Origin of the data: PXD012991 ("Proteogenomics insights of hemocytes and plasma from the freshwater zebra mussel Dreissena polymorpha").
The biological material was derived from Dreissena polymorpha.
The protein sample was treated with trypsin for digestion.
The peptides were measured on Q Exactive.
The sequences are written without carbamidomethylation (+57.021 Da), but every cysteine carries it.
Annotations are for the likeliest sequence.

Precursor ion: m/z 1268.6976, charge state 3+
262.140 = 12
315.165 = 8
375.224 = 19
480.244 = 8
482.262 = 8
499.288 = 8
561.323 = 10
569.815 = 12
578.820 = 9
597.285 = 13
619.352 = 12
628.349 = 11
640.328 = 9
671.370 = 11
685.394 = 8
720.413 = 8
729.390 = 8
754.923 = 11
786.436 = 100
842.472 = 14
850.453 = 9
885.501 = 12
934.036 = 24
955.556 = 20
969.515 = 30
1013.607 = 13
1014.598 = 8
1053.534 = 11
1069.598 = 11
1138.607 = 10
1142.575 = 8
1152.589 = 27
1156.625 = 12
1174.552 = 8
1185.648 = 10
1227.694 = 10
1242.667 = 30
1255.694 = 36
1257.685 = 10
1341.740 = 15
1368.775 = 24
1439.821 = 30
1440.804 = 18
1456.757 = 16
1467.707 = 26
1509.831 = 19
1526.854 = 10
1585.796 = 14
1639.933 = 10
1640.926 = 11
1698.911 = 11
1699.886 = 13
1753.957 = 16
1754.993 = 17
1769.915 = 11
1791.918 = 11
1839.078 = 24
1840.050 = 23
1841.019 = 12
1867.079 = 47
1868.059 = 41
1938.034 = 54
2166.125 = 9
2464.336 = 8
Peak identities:
  262.140 y2
  375.224 y3
  561.323 y5
  786.436 y7
  885.501 y8
  1013.607 y9
  1185.648 y11
  1242.667 y12
  1341.740 y13
  671.370 y13++
  1456.757 y14
  1585.796 y15
  1698.911 y16
  1769.915 y17
  1938.034 y19
  969.515 y19++
  628.349 b5
  729.390 b6
  842.472 b7
  955.556 b8
  1069.598 b9
  1156.625 b10
  578.820 b10++
  1255.694 b11
  1368.775 b12
  1439.821 b13
  720.413 b13++
  1526.854 b14
  1639.933 b15
  1753.957 b16
  1867.079 b17
  934.036 b17++
  1509.831 b29++
  1138.607 b10-H2O
  569.815 b10-H2O++
  619.352 b11-H2O++
  754.923 b14-H2O++
  1839.078 a17
  315.165 int LNS
  482.262 int PAALE
  597.285 int PAALED
  640.328 int PQSVLD
  1640.926 b15 iso1
Top hit: LREQTTLLNSVLASLNLPAALEDVGGDKVPQSVLDK (confident, 99%)
Chemical formula: C166H283N45O56
Precursor error: +0.8 ppm
Intensity explained: 73%
Bond coverage: 26 of 35
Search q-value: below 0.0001
From protein: ALIX V-shaped domain-containing protein (DPMN_056792, A0A9D4HTJ0)
Residues the ladder does not order: L1-T5, P18-A19, G26-D27, P30-Q31, S32-V33, D35-K36